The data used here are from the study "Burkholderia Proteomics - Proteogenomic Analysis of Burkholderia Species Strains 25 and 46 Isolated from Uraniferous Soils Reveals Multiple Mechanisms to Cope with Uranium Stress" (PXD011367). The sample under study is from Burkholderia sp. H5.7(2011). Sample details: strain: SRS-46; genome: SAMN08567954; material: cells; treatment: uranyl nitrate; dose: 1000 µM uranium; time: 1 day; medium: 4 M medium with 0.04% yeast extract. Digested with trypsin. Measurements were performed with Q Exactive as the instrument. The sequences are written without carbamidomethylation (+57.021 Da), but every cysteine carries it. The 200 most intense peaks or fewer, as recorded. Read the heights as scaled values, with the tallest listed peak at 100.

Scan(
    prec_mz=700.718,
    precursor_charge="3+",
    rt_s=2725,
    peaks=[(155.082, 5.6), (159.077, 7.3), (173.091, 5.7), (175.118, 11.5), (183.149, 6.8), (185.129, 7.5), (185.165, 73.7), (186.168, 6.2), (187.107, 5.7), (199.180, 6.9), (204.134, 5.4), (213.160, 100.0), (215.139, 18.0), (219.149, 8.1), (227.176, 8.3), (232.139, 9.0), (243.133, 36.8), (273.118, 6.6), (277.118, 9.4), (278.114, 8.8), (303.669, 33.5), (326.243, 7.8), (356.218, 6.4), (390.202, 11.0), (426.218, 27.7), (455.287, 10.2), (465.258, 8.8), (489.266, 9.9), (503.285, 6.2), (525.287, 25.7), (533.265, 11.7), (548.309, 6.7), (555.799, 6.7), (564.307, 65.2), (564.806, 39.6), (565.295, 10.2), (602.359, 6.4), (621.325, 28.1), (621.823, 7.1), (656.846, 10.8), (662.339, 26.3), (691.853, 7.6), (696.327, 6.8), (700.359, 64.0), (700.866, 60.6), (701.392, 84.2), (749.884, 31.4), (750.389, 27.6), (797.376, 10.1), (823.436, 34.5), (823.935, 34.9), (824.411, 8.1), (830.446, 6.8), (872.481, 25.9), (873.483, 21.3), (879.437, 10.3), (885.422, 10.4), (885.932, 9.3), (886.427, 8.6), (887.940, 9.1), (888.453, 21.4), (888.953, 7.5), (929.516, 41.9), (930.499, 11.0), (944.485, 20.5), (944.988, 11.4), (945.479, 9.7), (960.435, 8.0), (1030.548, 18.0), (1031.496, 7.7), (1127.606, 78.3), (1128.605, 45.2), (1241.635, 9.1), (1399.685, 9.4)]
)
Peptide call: VLLEFVSANPTGPLHVGHGR - secure, 99%
PTMs: none | Formula: C95H150N28O26 | Theoretical neutral mass: 2099.1276 Da | Share of listed intensity explained: 70% | Bond coverage: 15 of 19 | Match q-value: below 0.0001 | Stretches of unproven order: V1-L2, V6-S7, P13-L14, G17-H18
Fragment matches: 175.118 [y1], 232.139 [y2], 426.218 [y4], 525.287 [y5], 662.339 [y6], 872.481 [y8], 929.516 [y9], 465.258 [y9^2], 1030.548 [y10], 1127.606 [y11], 564.307 [y11^2], 1241.635 [y12], 621.325 [y12^2], 656.846 [y13^2], 749.884 [y15^2], 823.436 [y16^2], 887.940 [y17^2], 944.485 [y18^2], 213.160 [b2], 326.243 [b3], 455.287 [b4], 602.359 [b5], 555.799 [y11-NH3^2], 691.853 [y14-NH3^2], 879.437 [y17-NH3^2], 185.165 [a2], 155.082 [int. GP], 159.077 [int. SA], 187.107 [int. VS], 199.180 [int. LL-CO], 215.139 [int. LE-CO], 227.176 [int. LL], 243.133 [int. LE], 273.118 [int. SAN], 277.118 [int. EF], 356.218 [int. LLE], 390.202 [int. LEF], 489.266 [int. LEFV], 503.285 [int. LLEF], 186.168 [a2 isotope], 564.806 [y11^2 isotope], 621.823 [y12^2 isotope], 750.389 [y15^2 isotope], 823.935 [y16^2 isotope], 873.483 [y8 isotope], 944.988 [y18^2 isotope], 1128.605 [y11 isotope]